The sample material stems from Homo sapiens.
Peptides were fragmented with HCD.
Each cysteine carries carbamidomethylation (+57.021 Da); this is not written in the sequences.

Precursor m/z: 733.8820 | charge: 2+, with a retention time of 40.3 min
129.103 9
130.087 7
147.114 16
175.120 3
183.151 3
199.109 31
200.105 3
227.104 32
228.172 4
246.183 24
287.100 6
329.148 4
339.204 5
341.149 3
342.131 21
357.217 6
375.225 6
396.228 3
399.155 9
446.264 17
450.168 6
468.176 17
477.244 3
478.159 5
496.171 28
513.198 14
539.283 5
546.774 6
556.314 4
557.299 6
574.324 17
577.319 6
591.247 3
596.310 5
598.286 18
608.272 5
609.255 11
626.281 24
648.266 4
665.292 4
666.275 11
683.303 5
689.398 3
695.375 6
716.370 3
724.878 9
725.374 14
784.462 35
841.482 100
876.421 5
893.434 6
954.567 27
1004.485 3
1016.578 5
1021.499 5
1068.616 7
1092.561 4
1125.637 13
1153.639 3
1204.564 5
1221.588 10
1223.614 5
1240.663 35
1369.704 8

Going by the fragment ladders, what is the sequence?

The neutral mass is 1465.749 Da for the 2+ precursor at m/z 733.8820.

y fragments, read from the C-terminus, starting with one water and one proton (19.018):
y1 147.114: +128.096 = K
y2 246.183: +99.069 = V
y3 375.225: +129.042 = E
y4 446.264: +71.039 = A
y5 574.324: +128.060 = Q
y7 784.462: +210.138 = a gap that could be L/I + P
y8 841.482: +57.020 = G
y9 954.567: +113.085 = L/I
y10 1068.616: +114.049 = N
y11 1125.637: +57.021 = G
y12 1240.663: +115.026 = possibly D
y13 1369.704: +129.041 = E
Last y -> MH+ (whole peptide): 97.05 = P

Beginning at a proton (1.007), read the b ions from the N-terminus:
b2 227.104: +226.097 = a gap that could be E + P
b3 342.131: +115.027 = possibly D
b4 399.155: +57.024 = G
b5 513.198: +114.043 = N
b6 626.281: +113.083 = L/I
b7 683.303: +57.022 = G
b9 893.434: +210.131 = a gap that could be L/I + P
b10 1021.499: +128.065 = Q
b12 1221.588: +200.089 = a gap that could be A + E
Going from the last b ion to the whole peptide (MH+ minus water): 227.16 = a gap that could be A + R, or K + V

Sequence with mass gaps: PE[gap 115.027]GNLG[gap 210.131]QAEVK. Read L as L or I.

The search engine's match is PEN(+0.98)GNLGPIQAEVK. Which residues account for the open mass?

N(+0.98) accounts for the 115.027 gap (calc. 115.027).
PI accounts for the 210.131 gap (calc. 210.137).
Whole peptide: calculated 1465.741 Da, measured 1465.749.

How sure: 99%
What each peak is:
* 841.48 = y8
* 784.46 = y7
* 1240.66 = y12
* 227.10 = b2
* 199.11 = a2
* 496.17 = b5-NH3
* 954.57 = y9
* 246.18 = y2
* 626.28 = b6
* 342.13 = b3
* 598.29 = a6
* 446.26 = y4
* 574.32 = y5
* 147.11 = y1
* 513.20 = b5
* 725.37 = precursor-NH3²⁺
* 1125.64 = y11
* 666.28 = b7-NH3
* 609.26 = b6-NH3
* 1221.59 = b12
* 399.16 = b4
* 129.10 = y1-H2O
* 724.88 = precursor-H2O²⁺
* 1369.70 = y13
* 1068.62 = y10
* 130.09 = y1-NH3
* 287.10 = N(+0.98)GN internal
* 375.23 = y3
* 357.22 = y3-H2O
* 557.30 = y5-NH3
* 893.43 = b9
* 539.28 = PIQAE internal
* 876.42 = b9-NH3
* 608.27 = b6-H2O
* 339.20 = PIQ internal
* 683.30 = b7
* 1021.50 = b10
* 1204.56 = b12-NH3
* 329.15 = QAE internal
* 556.31 = y5-H2O
* 665.29 = b7-H2O
* 228.17 = y2-H2O
* 396.23 = GPIQ internal
* 200.11 = QA internal